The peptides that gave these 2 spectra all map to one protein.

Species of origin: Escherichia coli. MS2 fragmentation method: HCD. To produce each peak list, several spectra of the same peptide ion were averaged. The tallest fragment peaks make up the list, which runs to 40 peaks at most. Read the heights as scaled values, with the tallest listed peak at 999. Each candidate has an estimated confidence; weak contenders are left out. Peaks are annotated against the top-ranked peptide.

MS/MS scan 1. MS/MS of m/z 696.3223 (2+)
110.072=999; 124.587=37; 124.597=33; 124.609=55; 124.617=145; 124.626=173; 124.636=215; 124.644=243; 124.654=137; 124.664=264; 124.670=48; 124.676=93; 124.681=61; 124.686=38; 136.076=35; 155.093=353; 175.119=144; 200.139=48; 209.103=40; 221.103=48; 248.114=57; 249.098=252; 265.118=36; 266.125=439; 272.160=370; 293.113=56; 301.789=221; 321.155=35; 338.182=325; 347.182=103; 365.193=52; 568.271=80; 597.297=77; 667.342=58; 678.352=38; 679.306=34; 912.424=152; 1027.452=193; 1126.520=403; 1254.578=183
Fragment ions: 175.119 [y1]; 338.182 [y2]; 568.271 [y4]; 667.342 [y5]; 912.424 [y7]; 1027.452 [y8]; 1126.520 [y9]; 1254.578 [y10]; 266.125 [b2]; 365.193 [b3]; 321.155 [y2-NH3]; 248.114 [b2-H2O]; 249.098 [b2-NH3]; 347.182 [b3-H2O]; 265.118 [internal EY-CO]; 293.113 [internal EY]; 110.072 [Imm-H]; 136.076 [Imm-Y]
Leading candidate: HQVDNMVTEYR
Certainty: confident
Also possible: none in contention

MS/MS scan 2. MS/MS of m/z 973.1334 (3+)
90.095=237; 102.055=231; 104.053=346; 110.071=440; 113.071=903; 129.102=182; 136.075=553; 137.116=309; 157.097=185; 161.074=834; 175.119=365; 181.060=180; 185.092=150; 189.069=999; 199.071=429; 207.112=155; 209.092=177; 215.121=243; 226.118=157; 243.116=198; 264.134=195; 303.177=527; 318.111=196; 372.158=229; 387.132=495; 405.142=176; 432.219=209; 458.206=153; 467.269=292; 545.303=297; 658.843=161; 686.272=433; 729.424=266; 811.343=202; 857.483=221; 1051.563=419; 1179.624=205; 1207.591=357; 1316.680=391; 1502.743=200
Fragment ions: 175.119 [y1]; 303.177 [y2]; 432.219 [y3]; 545.303 [y4]; 729.424 [y6]; 857.483 [y7]; 1051.563 [y9]; 1179.624 [y10]; 1316.680 [y11]; 658.843 [y11²⁺]; 1502.743 [y13]; 1207.591 [y23²⁺]; 189.069 [b2]; 318.111 [b3]; 405.142 [b4]; 387.132 [b4-H2O]; 161.074 [a2]; 157.097 [internal PS-CO]; 185.092 [internal PS]; 102.055 [Imm-E]; 104.053 [Imm-M]; 110.071 [Imm-H]
Leading candidate: GMESVPSGGGSQDIIADHQGHQAIIEQR
Certainty: confident
Also possible: none in contention

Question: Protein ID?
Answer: Protein TraG (traG, P33790).

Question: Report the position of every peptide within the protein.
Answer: GMESVPSGGGSQDIIADHQGHQAIIEQR (820-847), HQVDNMVTEYR (859-869).

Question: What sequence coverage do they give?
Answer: In residues: 39 of 938, or 4%.